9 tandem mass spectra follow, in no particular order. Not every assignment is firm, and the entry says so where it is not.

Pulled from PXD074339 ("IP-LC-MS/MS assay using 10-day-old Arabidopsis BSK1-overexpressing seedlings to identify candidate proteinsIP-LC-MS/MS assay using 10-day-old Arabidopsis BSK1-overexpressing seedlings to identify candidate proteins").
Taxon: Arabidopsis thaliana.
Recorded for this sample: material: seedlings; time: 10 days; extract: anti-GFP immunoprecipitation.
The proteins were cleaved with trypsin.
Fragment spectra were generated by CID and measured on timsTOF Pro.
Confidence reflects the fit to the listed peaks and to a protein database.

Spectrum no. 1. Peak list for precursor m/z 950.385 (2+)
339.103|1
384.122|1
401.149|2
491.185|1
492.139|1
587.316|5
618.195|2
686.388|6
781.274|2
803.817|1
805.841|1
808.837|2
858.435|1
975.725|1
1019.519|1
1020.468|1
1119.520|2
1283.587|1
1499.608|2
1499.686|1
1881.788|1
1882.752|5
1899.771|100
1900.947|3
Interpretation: [+57.0215]-GGNDGC[+57.0215]YTC[+57.0215]GDVGHFAR
Conf.: long shot, 30%
Other candidates: GGND[+57.0215]GC[+57.0215]YTC[+57.0215]GDVGHFAR (long shot, 5%)
These differ only in where the modification sits.
Precursor neutral mass: 1898.755 Da
Fragment assignments (first sequence): 587.316 is y_5, 686.388 is y_6, 858.435 is y_8, 1119.520 is y_10, 401.149 is b_4, 618.195 is b_6, 781.274 is b_7, 384.122 is b_4-NH3, 1899.771 is parent

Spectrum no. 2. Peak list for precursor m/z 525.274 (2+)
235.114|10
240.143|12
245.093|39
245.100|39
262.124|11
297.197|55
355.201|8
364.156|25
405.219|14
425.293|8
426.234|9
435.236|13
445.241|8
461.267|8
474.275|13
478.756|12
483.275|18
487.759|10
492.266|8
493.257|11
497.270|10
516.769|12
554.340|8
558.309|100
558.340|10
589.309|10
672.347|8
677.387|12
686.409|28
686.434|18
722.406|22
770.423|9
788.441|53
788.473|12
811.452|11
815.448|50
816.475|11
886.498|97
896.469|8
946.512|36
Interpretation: YAEKPAKWG
Conf.: near certain, 99%
Other candidates: none in contention
Molecular formula: C50H72N12O13
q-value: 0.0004
Precursor neutral mass: 1048.533 Da
Fragment assignments: 262.124 is y_2, 558.309 is y_5, 686.409 is y_6, 815.448 is y_7, 886.498 is y_8, 235.114 is b_2, 364.156 is b_3, 589.309 is b_5, 788.441 is b_7, 487.759 is b_8(2+), 435.236 is y_8-NH3(2+), 770.423 is b_7-H2O, 478.756 is b_8-H2O(2+), 516.769 is parent-NH3(2+), 297.197 is internal KPA, 355.201 is internal EKP, 425.293 is internal KPAK, 483.275 is internal PAKW

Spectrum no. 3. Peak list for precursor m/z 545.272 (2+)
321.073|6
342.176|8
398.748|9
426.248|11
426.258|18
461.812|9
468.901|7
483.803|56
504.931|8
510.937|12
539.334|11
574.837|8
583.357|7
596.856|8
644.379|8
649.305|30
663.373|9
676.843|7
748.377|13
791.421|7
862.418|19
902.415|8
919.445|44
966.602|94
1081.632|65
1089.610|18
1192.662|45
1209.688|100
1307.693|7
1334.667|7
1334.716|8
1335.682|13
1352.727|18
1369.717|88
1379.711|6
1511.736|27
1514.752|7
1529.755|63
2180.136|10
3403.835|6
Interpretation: [+57.0215]-IGNVGDC[+57.0215]GLK
Conf.: long shot, 35%
Other candidates: none in contention
Precursor neutral mass: 1088.529 Da
Fragment assignments: 649.305 is y_6, 748.377 is y_7, 862.418 is y_8, 919.445 is y_9, 342.176 is b_3, 902.415 is y_9-NH3

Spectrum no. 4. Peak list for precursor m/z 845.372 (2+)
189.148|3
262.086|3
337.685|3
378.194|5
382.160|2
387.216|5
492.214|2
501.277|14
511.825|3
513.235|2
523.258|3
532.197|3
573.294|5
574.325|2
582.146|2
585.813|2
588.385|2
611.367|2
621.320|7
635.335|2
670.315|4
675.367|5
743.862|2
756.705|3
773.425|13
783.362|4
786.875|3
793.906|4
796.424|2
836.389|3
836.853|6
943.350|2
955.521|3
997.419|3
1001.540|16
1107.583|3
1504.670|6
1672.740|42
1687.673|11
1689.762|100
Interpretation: unknown
Precursor neutral mass: 1688.729 Da

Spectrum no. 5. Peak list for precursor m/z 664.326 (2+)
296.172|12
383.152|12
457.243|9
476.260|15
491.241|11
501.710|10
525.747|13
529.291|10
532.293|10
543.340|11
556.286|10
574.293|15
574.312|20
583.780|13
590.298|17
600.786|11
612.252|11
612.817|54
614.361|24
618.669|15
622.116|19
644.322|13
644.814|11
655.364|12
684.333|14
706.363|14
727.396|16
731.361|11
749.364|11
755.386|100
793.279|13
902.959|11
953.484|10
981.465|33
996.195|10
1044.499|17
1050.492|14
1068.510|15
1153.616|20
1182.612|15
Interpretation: DRPDLSAPESLQ
Conf.: likely, 65%
Other candidates: none in contention
Precursor neutral mass: 1326.637 Da
Fragment assignments: 644.322 is y_6, 731.361 is y_7, 684.333 is b_6, 981.465 is b_9, 491.241 is b_9(2+), 1068.510 is b_10, 1050.492 is b_10-H2O, 525.747 is b_10-H2O(2+)

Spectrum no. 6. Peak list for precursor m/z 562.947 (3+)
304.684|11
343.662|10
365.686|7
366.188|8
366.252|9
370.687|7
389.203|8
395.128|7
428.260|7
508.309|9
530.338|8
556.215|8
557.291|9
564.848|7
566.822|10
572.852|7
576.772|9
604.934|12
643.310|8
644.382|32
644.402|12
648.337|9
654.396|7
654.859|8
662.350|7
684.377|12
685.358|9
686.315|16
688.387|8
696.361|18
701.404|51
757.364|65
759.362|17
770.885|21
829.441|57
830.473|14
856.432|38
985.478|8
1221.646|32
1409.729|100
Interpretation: N[+0.9840]EGRDLATQGNEIIR
Conf.: very likely, 85%
Other candidates: none in contention
Molecular formula: C68H115N23O27
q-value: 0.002
Precursor neutral mass: 1685.819 Da
Fragment assignments: 530.338 is y_4, 644.382 is y_5, 701.404 is y_6, 686.315 is b_6, 343.662 is b_6(2+), 757.364 is b_7, 684.377 is y_6-NH3, 556.215 is b_5-NH3, 557.291 is parent-NH3(3+)

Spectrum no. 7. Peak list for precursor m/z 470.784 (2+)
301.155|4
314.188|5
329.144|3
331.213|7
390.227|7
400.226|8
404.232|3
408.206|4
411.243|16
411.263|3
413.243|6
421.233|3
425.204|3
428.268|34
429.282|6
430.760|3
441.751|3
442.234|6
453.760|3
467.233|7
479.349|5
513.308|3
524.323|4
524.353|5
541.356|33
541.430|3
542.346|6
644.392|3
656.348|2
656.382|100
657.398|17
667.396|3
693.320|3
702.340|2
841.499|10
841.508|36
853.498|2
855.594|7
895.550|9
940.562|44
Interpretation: VK[+57.0215]DLPGVR
Conf.: likely, 70%
Other candidates: [+57.0215]-VKDLPGVR (long shot, 5%)
These differ only in where the modification sits.
Precursor neutral mass: 939.553 Da
Fragment assignments (first sequence): 331.213 is y_3, 428.268 is y_4, 541.356 is y_5, 656.382 is y_6, 841.499 is y_7, 400.226 is b_3, 513.308 is b_4, 667.396 is b_6, 314.188 is y_3-NH3, 411.243 is y_4-NH3, 524.323 is y_5-NH3, 301.155 is internal K[+57.0215]D

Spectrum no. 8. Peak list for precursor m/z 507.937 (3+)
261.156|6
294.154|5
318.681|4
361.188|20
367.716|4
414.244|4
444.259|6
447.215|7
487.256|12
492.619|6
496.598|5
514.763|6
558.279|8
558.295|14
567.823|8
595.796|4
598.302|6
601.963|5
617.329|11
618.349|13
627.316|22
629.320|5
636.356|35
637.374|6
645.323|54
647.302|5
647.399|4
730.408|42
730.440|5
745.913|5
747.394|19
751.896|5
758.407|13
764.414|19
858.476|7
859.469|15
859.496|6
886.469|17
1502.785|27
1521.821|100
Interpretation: [+57.0215]-LRC[+57.0215]ASIQKFGER
Conf.: likely, 70%
Other candidates: none in contention
Precursor neutral mass: 1520.789 Da
Fragment assignments: 361.188 is y_3, 636.356 is y_5, 318.681 is y_5(2+), 764.414 is y_6, 598.302 is y_10(2+), 487.256 is b_3, 645.323 is b_5, 758.407 is b_6, 886.469 is b_7, 618.349 is y_5-H2O, 747.394 is y_6-NH3, 859.496 is y_7-H2O, 627.316 is b_5-H2O, 617.329 is a_5, 730.408 is a_6, 858.476 is a_7, 1521.821 is parent

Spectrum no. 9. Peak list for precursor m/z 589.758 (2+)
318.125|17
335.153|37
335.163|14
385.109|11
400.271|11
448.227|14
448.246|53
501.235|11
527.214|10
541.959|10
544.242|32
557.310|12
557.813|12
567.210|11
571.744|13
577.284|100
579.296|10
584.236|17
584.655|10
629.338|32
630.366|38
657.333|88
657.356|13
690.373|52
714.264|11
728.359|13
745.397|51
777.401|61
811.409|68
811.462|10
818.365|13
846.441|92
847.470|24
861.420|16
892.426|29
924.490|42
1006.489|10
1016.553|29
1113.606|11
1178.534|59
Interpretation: N[+0.9840]GNDSLEIC[+57.0215]R
Conf.: very likely, 95%
Other candidates: none in contention
Molecular formula: C45H75N15O20S
Precursor neutral mass: 1177.501 Da
Fragment assignments: 335.153 is y_2, 448.246 is y_3, 577.284 is y_4, 690.373 is y_5, 777.401 is y_6, 892.426 is y_7, 1006.489 is y_8, 318.125 is y_2-NH3, 385.109 is b_4-NH3, 584.236 is b_6-H2O, 714.264 is b_7-NH3